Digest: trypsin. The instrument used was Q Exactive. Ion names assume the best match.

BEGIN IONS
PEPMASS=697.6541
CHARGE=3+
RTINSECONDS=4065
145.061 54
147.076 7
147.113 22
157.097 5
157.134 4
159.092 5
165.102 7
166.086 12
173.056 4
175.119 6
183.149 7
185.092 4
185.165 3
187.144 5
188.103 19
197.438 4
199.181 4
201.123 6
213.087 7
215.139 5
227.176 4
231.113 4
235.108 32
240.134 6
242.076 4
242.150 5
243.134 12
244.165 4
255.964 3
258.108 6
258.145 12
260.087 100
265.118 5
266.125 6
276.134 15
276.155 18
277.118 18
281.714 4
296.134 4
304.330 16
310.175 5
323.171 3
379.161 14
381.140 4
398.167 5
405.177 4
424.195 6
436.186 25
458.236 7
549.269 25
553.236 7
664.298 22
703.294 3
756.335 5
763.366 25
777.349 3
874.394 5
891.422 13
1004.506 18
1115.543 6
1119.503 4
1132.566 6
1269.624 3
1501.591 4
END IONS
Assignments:
147.113,y1 +K
276.155,y2 +E
436.186,y3 +C(+57.02)
549.269,y4 +L
664.298,y5 +D
763.366,y6 +V
891.422,y7 +Q
1004.506,y8 +L
1132.566,y9 +Q
1269.624,y10 +H
145.061,b2 +SG
260.087,b3 +D
258.145,y2-H2O
874.394,y7-NH3
1115.543,y9-NH3
242.076,b3-H2O
173.056,int(GD)
242.150,int(QL)
258.108,int(QE)
266.125,int(HQ)
276.134,int(FQ)
296.134,int(SAH)
405.177,int(FQE)
424.195,int(SAHQ)
Proposed sequence: SGDFQESAHQLQVDLC(+57.02)EK, probability 0.99
Modified residues: carbamidomethylation on C16; Formula: C87H135N25O33S; Backbone bonds with an ion: 12 of 17; Precursor neutral mass: 2089.940 Da